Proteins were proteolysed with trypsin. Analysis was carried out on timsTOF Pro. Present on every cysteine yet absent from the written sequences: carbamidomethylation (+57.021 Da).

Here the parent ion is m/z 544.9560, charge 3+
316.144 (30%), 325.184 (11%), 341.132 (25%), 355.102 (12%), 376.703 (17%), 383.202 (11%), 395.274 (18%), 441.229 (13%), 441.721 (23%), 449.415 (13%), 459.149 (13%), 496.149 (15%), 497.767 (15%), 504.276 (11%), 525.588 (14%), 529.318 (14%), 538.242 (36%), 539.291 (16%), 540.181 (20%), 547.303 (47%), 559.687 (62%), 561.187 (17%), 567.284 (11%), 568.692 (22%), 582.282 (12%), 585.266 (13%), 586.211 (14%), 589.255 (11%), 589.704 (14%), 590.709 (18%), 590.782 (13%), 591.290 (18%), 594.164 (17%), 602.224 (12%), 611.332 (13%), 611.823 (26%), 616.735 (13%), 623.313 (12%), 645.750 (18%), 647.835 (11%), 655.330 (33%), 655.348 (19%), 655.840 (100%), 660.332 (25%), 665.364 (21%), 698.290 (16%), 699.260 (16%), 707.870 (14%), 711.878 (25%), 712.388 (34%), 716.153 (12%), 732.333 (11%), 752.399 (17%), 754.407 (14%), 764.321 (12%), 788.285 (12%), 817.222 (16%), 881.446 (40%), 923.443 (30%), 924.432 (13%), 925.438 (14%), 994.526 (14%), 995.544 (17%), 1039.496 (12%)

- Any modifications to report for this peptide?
  Yes, the peptide is modified: cyclisation to pyroglutamate on the N-terminus.

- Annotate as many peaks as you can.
  665.364 is y5 | 376.703 is y6²⁺ | 441.229 is y7²⁺ | 994.526 is y8 | 497.767 is y8²⁺ | 547.303 is y9²⁺ | 611.823 is y10²⁺ | 655.348 is y11²⁺ | 711.878 is y12²⁺ | 752.399 is b7 | 881.446 is b8

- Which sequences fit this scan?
  (pyro)-QVLSEVIESHRPQK
Confidence: 99%

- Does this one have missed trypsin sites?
  No missed cleavages.